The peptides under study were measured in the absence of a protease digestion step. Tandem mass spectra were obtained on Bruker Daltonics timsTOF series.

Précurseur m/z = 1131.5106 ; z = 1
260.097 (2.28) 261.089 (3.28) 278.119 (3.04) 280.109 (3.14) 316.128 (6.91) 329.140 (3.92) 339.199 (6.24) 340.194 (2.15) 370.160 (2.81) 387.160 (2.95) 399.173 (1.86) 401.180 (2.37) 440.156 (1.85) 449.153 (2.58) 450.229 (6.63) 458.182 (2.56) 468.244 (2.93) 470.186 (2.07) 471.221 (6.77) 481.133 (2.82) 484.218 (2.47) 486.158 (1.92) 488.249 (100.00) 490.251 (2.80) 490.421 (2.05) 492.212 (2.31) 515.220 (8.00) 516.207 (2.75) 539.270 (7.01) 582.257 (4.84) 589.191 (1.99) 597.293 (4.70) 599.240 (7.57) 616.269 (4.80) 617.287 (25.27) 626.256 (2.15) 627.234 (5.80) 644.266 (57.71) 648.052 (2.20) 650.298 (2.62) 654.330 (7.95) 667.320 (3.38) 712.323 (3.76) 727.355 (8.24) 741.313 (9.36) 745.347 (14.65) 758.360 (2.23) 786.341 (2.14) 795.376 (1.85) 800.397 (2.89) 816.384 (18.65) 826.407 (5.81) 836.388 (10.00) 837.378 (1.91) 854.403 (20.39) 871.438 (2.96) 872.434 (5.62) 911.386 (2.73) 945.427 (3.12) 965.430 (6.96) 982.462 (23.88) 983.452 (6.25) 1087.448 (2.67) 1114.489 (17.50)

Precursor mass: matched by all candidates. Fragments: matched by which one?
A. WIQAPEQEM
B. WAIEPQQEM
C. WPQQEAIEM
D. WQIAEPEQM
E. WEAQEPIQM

E, i.e. WEAQEPIQM. Number of matched b and y ions: 2 for A, 3 for B, 2 for C, 4 for D and 13 for E.

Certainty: secure
Identified fragments:
278.119 → y2
316.128 → b2
329.140 → EAQ internal
339.199 → PIQ internal
387.160 → b3
458.182 → EAQE internal
468.244 → QEPI internal
471.221 → y4-NH3
488.249 → y4
515.220 → b4
616.269 → a5
617.287 → y5
626.256 → b5-H2O
627.234 → b5-NH3
644.266 → b5
727.355 → y6-H2O
741.313 → b6
745.347 → y6
816.384 → y7
826.407 → a7
836.388 → b7-H2O
837.378 → b7-NH3
854.403 → b7
945.427 → y8
965.430 → b8-NH3
982.462 → b8
983.452 → b8 M+1
1114.489 → p-NH3